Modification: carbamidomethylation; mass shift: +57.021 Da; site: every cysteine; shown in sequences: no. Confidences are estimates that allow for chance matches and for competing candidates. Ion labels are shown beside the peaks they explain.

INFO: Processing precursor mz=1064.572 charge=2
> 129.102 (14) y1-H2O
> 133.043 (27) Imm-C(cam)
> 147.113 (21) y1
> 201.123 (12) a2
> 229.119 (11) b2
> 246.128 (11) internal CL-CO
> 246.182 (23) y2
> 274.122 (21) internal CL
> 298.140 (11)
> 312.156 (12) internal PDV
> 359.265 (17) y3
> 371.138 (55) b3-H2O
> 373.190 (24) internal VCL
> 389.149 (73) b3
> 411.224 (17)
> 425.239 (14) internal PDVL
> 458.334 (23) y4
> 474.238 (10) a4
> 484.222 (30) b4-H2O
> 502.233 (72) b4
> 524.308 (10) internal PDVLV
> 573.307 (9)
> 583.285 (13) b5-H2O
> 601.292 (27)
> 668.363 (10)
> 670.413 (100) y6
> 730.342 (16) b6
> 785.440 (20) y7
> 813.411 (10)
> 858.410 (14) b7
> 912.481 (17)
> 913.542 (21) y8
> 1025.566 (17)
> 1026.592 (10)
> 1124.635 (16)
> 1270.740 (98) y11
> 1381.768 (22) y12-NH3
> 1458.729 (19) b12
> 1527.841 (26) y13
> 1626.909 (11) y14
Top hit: EVCLVEQPFIKDPDVLVK (near certain, 99%)
Mods: only the fixed ones; Chemical formula: C97H158N22O29S; Calculated mass: 2127.1286 Da

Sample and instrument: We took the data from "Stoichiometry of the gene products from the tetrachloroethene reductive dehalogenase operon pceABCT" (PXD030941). The sample was sourced from Dehalobacter restrictus. The proteins underwent trypsin digestion. Fragmentation: HCD; instrument: Orbitrap Exploris 480.